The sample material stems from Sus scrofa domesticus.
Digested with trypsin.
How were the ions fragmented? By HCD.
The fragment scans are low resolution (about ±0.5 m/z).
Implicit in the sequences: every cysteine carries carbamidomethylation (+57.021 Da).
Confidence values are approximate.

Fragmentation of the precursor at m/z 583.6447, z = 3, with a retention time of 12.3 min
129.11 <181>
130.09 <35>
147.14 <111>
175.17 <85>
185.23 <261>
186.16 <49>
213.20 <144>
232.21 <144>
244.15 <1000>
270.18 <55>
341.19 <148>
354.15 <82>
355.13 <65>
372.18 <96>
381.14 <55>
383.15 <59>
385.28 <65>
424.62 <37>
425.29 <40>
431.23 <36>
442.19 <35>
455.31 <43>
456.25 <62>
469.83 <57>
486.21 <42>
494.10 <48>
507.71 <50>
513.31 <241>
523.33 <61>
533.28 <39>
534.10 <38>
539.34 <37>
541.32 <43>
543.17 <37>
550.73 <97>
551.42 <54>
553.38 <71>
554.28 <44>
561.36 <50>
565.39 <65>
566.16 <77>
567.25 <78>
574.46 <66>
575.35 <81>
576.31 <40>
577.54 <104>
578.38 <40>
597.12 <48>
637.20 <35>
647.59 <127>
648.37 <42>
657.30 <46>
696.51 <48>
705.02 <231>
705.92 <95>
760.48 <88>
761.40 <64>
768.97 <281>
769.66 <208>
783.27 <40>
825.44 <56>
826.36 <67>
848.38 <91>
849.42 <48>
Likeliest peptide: VIKDTSGSISNTDRQK - almost certain, 99%
Formula: C71H125N23O28 | Error: +3.3 ppm | Intensity explained: 37% | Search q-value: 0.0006 | Precursor neutral mass: 1747.912 Da | Stretches of unproven order: T5-S6, G7-I9, S10-D13, R14-Q15
Annotation:
y14^2+ 768.97
a2 185.23
y14^3+ 513.31
y13^2+ 705.02
y1-H2O 129.11
b3 341.19
b2 213.20
y12^2+ or y5 647.59
y1 147.14
y15^3+ 550.73
y7 848.38
y10^2+ 553.38
b4 456.25
y15^2+ 825.44
y7 isotope 849.42
b5-H2O 539.34
y3 431.23